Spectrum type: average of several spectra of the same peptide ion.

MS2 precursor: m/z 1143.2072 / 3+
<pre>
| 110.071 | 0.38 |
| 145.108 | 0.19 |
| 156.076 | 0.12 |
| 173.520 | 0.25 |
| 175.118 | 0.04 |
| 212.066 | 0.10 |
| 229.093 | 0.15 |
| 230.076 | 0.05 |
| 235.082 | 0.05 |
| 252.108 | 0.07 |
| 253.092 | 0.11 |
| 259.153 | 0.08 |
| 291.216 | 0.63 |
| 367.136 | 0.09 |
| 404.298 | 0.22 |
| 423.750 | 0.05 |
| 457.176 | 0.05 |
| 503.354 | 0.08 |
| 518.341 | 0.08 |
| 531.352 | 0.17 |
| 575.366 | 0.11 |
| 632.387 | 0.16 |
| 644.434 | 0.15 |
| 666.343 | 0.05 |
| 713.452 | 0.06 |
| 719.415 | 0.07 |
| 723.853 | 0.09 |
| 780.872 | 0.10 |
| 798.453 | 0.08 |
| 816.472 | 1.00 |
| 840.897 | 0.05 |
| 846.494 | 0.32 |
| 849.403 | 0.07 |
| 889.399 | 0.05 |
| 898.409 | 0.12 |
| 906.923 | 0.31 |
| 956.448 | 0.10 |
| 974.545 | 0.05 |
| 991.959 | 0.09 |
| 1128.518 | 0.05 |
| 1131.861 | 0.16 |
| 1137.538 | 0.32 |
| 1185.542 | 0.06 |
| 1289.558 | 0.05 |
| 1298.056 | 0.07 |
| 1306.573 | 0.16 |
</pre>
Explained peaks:
110.071  immonium H
145.108  cleaved tag
229.093  int(NN)
230.076  int(DN)
252.108  int(NH)
253.092  int(HD)
259.153  b1
291.216  y1
367.136  int(DNH)
404.298  y2
423.750  b5(2+)
457.176  int(NNNN)
503.354  a2
518.341  y3
531.352  b2
575.366  y4
632.387  y5
644.434  b3
666.343  b9(2+)
713.452  b4-H2O
719.415  y6
723.853  b10(2+)
780.872  b11(2+)
798.453  y7-H2O
816.472  y7
840.897  b12-NH3(2+)
846.494  b5
849.403  b12(2+)
898.409  b13-NH3(2+)
906.923  b13(2+)
956.448  b14(2+)
974.545  b6
1137.538  prec-NH3(3+)
1298.056  b20-NH3(2+)
1306.573  b20(2+)
Best match: (+144.10)-NK(+144.10)LSDQNNEDNHDVNNNNEDPSGGNLK(+144.10) (prob. 99%)
Mods: an iTRAQ 4-plex tag on the N-terminus, an iTRAQ 4-plex tag on K2 and an iTRAQ 4-plex tag on K27 | Chemical formula: C129[13C]9H219N44[15N]3O55 | Monoisotopic mass: 3426.5998 Da | Stretches of unproven order: S4-D5, N7-E9, N15-D20

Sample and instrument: Species of origin: Plasmodium falciparum. Fragmentation type: HCD.